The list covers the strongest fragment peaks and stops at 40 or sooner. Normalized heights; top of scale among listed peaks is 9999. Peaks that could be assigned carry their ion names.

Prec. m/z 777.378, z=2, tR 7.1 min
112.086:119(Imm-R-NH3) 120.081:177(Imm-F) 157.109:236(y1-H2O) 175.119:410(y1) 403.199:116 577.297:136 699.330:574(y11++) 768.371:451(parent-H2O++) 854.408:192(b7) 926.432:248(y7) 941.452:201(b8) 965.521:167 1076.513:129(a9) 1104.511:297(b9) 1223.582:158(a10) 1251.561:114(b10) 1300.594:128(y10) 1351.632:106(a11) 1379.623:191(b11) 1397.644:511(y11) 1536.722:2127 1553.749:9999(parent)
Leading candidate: RPPNYPESYFQR
ID confidence: 99%
Backbone bonds with an ion: 8 of 11 | Neutral mass: 1552.741 Da | Order not shown by the fragments: P3-Y5, P6-E7

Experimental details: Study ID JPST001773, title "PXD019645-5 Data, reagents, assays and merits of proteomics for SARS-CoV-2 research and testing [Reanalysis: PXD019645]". Protease for the digest: trypsin. The instrument in this experiment was Orbitrap Fusion Lumos.